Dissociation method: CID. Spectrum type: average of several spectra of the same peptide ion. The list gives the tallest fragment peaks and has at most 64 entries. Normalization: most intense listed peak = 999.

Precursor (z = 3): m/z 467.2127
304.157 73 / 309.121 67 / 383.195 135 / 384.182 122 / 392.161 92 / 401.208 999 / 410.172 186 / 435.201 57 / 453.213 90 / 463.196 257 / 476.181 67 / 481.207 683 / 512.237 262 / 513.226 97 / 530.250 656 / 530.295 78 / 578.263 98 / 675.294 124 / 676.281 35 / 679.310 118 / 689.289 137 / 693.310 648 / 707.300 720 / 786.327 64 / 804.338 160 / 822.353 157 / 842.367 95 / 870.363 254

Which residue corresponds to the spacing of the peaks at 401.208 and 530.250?
Subtraction gives 129.042, which matches the residue mass of glutamate (E) (129.043).

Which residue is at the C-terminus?
The residue is arginine (R).

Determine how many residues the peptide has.
It contains 13 residues.

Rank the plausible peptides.
#1 GGGHTAPEYEPER | confident

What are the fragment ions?
304.16 (y_2), 383.20 (y_3-H2O), 384.18 (y_3-NH3), 392.16 (b_5-H2O), 401.21 (y_3), 410.17 (b_5), 453.21 (a_6), 463.20 (b_6-H2O), 481.21 (b_6), 512.24 (y_4-H2O), 513.23 (y_4-NH3), 530.25 (y_4), 578.26 (b_7), 675.29 (y_5-H2O), 676.28 (y_5-NH3), 679.31 (a_8), 689.29 (b_8-H2O), 693.31 (y_5), 707.30 (b_8), 804.34 (y_6-H2O), 822.35 (y_6), 842.37 (a_9), 870.36 (b_9)

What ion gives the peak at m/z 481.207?
The ion at m/z 481.207 is b_6, corresponding to the first 6 residues (GGGHTA), charge 1+.

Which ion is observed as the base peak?
Peak m/z 401.208 -> y_3: the last 3 residues (PER), charge 1+.

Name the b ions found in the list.
b5, b6, b7, b8 and b9.

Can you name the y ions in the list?
y2, y3, y4, y5 and y6.